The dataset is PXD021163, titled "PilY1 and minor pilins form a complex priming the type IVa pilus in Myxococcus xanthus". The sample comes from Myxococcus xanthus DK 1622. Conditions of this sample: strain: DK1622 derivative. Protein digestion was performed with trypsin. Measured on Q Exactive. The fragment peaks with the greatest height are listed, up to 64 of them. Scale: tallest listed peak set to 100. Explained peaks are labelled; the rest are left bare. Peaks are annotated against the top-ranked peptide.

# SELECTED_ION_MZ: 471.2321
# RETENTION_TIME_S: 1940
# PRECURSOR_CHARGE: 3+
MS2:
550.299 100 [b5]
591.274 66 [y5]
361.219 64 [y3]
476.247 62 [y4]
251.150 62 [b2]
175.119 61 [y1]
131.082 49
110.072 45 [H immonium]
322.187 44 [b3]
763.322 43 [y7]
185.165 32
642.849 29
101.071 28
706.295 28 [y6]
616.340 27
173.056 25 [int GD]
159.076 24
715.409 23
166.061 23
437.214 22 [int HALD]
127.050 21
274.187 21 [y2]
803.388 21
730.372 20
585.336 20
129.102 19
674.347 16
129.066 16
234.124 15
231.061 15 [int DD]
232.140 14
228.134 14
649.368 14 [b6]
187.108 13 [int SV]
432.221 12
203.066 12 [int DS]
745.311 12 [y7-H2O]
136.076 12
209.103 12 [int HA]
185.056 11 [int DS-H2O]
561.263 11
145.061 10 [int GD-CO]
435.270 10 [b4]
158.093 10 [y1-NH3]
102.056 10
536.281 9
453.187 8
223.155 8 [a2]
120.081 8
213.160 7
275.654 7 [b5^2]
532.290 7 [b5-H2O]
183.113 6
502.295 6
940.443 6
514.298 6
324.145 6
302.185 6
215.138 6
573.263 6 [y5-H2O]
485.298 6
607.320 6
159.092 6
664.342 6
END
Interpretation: IHALDVGDDDSVR, probability 0.99
Chemical formula: C58H94N18O23
Explained intensity: 59%
Backbone bonds with an ion: 11 of 12
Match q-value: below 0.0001
Protein match: CsgA protein (csgA, Q1DCS2)
Position in protein: 53-65
Protein's organism: Myxococcus xanthus
Neutral mass: 1410.674 Da
Probable second peptide in the scan: SAEWHELEAEGR (3+), giving b2 159.076, y2 232.140, y4 432.221, y5 561.263, y6 674.347, y7 803.388, y8 940.443